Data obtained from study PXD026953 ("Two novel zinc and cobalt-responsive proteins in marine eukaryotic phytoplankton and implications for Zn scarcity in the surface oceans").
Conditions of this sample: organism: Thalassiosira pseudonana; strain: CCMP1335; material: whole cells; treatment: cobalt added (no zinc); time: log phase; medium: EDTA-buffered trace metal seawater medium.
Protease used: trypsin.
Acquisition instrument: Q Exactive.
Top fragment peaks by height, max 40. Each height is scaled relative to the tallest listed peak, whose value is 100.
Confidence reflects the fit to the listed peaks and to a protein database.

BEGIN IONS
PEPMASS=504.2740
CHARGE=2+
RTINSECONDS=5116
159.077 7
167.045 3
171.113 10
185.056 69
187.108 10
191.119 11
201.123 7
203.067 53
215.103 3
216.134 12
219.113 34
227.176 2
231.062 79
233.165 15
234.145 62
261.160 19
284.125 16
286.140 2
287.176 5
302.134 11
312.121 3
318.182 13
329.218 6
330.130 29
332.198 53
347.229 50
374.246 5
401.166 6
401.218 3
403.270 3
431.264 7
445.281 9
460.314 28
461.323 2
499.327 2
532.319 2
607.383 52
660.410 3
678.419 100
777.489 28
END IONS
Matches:
1) DDVAFLLSK [very high, 99%]
Modifications: none
Chemical formula: C46H74N10O15
Error: -0.1 ppm
Share of listed intensity explained: 87%
Source protein: Clathrin heavy chain (CHC, B8C8U9)
Protein positions: 270-278
Measured neutral mass: 1006.533 Da
Residues the ladder does not order: S8-K9
Explained peaks:
y6	678.419
b2	231.062
y2	234.145
internal-AFL	332.198
a2	203.067
y5	607.383
y3	347.229
internal-AF	219.113
b3	330.130
y4	460.314
y7	777.489
internal-FL	261.160
internal-FL-28	233.165
internal-VAF	318.182
y2-18	216.134
internal-AF-28	191.119
a3	302.134
internal-DV-28	187.108
internal-VA	171.113
internal-AFLL	445.281
internal-LS	201.123
internal-VAFL	431.264
b4	401.166
y3-18	329.218
internal-FLL	374.246
internal-DV	215.103
y6-18	660.410
b3-18	312.121
internal-DVA	286.140
internal-LL	227.176